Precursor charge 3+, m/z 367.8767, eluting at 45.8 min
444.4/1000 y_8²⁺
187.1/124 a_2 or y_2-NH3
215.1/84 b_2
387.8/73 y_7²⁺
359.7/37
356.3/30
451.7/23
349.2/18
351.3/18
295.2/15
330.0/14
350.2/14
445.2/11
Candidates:
  DVLDLVDKGK (very likely)
Chemical formula: C48H84N12O17; Calculated mass: 1100.6077 Da; Precursor error: +0.5 ppm; Matched intensity: 88%; Bonds covered: 2 of 9; Neutral mass: 1100.608 Da

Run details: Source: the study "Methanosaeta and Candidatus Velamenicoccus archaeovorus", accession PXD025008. Recorded for this sample: run type: fraction series; organism: Methanosaeta and Candidatus Velamenicoccus archaeovorus (enrichment culture); material: cells; medium: methanogenic medium with limonene as carbon source; fraction: gel slice 10. The protease used was trypsin. Fragmentation: CID; instrument: LTQ Orbitrap Velos. Fragment tolerance: 0.5 m/z.